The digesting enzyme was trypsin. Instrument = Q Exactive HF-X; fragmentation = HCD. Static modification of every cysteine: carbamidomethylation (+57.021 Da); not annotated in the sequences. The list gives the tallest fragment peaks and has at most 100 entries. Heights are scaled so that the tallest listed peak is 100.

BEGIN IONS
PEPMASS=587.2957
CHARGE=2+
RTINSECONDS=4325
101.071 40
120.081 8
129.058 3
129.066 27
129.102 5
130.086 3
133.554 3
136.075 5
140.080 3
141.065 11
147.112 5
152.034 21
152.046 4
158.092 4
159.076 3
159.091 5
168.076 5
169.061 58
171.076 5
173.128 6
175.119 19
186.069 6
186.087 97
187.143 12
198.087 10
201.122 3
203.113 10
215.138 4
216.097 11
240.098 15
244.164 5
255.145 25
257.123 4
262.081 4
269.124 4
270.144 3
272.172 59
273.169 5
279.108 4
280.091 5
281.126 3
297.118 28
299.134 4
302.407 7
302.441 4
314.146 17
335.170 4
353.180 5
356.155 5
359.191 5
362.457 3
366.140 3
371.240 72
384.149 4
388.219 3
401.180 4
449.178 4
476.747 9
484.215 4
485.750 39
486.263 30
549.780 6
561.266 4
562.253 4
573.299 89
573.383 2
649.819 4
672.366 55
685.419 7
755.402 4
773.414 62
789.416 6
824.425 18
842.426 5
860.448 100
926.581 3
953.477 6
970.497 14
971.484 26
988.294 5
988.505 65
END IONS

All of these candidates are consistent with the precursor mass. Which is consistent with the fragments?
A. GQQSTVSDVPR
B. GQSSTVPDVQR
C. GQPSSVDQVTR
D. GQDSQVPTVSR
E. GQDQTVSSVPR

Choose A, GQQSTVSDVPR. Matches among the b and y ions: 12 for A, 3 for B, 3 for C, 3 for D and 5 for E.

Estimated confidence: 0.99
Peak annotations: imm. Q at 101.071 | a(2) at 158.092 | b(2)-18 at 168.076 | b(2)-17 at 169.061 | int. TV-28 at 173.128 | y(1) at 175.119 | b(2) at 186.087 | int. QS-18 at 198.087 | int. TV at 201.122 | int. QS at 216.097 | y(2)-17 at 255.145 | int. QQ at 257.123 | y(2) at 272.172 | b(3)-17 at 297.118 | b(3) at 314.146 | y(3) at 371.240 | b(4)-17 at 384.149 | b(4) at 401.180 | b(5)-18 at 484.215 | y(9)-18^2+ at 485.750 | y(4) at 486.263 | y(10)-18^2+ at 549.780 | y(5) at 573.299 | y(6) at 672.366 | y(7)-18 at 755.402 | y(7) at 773.414 | y(8) at 860.448 | y(9)-18 at 970.497 | y(9)-17 at 971.484 | y(9) at 988.505